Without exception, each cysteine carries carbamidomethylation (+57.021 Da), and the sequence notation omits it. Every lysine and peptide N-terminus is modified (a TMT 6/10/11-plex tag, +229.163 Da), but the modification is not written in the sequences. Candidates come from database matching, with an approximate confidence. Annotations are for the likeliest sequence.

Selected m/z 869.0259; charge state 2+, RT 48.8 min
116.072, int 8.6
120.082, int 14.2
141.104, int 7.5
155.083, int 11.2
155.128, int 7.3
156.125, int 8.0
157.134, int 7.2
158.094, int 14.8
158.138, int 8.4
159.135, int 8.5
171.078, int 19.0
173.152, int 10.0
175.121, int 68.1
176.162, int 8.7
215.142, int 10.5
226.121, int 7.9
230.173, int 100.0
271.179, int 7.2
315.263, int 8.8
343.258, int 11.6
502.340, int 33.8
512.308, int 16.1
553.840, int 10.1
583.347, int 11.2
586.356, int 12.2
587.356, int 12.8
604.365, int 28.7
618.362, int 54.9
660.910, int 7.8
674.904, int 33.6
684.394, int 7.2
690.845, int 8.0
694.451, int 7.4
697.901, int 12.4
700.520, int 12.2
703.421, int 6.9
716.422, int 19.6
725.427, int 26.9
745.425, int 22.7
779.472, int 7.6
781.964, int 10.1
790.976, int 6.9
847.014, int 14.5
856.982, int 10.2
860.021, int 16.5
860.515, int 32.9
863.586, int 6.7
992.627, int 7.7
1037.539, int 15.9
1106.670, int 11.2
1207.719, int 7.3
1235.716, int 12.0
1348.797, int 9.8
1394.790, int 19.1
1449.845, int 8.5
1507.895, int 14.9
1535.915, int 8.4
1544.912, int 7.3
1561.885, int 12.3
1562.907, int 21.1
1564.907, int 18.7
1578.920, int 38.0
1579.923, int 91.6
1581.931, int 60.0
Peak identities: {"175.121": "y1 +R", "502.340": "y4 +LTL", "745.425": "y6 +NE", "1037.539": "y8 +YE", "1394.790": "y9 +K", "697.901": "y9^2", "343.258": "b1 +L", "700.520": "b2 +K", "863.586": "b3 +Y", "992.627": "b4 +E", "1106.670": "b5 +N", "553.840": "b5^2", "1235.716": "b6 +E", "618.362": "b6^2", "1348.797": "b7 +L", "674.904": "b7^2", "1449.845": "b8 +T", "725.427": "b8^2", "781.964": "b9^2 +L", "158.094": "y1-17", "271.179": "y2-17", "716.422": "b8-18^2", "1544.912": "b9-18", "315.263": "a1", "1207.719": "a6", "860.021": "prec-18^2", "860.515": "prec-17^2", "215.142": "internal LT", "230.173": "intact tag"}
Rank 1: LKYENELTLR
Estimated probability: 99%
Theoretical neutral mass: 1736.0238 Da | Precursor error: +7.7 ppm | Bonds covered: 9 of 9 | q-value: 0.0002 | Stretches of unproven order: none

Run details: Conditions of this sample: organism: Mus musculus; material: skin; treatment: vehicle (propylene glycol, ethanol, water); time: 1 week; fraction: 4. The digestion used trypsin. The peptide ions were fragmented by HCD; the mass spectrometer was Q Exactive.